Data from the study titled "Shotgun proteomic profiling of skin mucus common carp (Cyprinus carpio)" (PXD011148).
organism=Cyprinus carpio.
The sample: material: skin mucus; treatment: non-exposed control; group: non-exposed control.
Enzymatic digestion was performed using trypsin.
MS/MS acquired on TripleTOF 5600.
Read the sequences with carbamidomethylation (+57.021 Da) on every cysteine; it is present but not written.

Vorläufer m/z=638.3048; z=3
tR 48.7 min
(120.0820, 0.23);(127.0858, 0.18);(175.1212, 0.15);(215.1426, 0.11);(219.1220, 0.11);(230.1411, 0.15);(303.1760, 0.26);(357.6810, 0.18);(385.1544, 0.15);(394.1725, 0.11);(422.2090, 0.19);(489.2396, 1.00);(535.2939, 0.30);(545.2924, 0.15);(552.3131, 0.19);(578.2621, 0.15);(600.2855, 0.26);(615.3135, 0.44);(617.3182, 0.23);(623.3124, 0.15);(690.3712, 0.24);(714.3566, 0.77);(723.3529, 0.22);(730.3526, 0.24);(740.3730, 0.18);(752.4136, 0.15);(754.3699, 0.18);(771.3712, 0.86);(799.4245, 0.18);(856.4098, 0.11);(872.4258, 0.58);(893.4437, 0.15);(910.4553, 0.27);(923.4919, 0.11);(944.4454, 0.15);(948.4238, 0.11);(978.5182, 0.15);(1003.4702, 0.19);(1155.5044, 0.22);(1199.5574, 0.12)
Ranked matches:
- GPLGNIGMPGM(ox)TGPQGEAGR (0.45)
- GPLGNIGM(ox)PGMTGPQGEAGR (0.20)
- GPIGNIGM(ox)PGMTGPQGEAGR (0.20)
Observed mass: 1911.893 Da
Matched peaks for the leading candidate:
(120.0820, 0.23) n/a;(127.0858, 0.18) a2;(175.1212, 0.15) y1;(215.1426, 0.11) n/a;(219.1220, 0.11) n/a;(230.1411, 0.15) n/a;(303.1760, 0.26) y3;(357.6810, 0.18) y7^2;(385.1544, 0.15) n/a;(394.1725, 0.11) n/a;(422.2090, 0.19) b5-NH3;(489.2396, 1.00) y5;(535.2939, 0.30) b6-NH3;(545.2924, 0.15) n/a;(552.3131, 0.19) b6;(578.2621, 0.15) y12-H2O^2;(600.2855, 0.26) y6-NH3;(615.3135, 0.44) n/a;(617.3182, 0.23) n/a;(623.3124, 0.15) n/a;(690.3712, 0.24) n/a;(714.3566, 0.77) y7;(723.3529, 0.22) b8-NH3;(730.3526, 0.24) n/a;(740.3730, 0.18) b8;(752.4136, 0.15) n/a;(754.3699, 0.18) n/a;(771.3712, 0.86) y8;(799.4245, 0.18) n/a;(856.4098, 0.11) n/a;(872.4258, 0.58) y9;(893.4437, 0.15) n/a;(910.4553, 0.27) n/a;(923.4919, 0.11) n/a;(944.4454, 0.15) n/a;(948.4238, 0.11) n/a;(978.5182, 0.15) n/a;(1003.4702, 0.19) n/a;(1155.5044, 0.22) y12-H2O;(1199.5574, 0.12) b13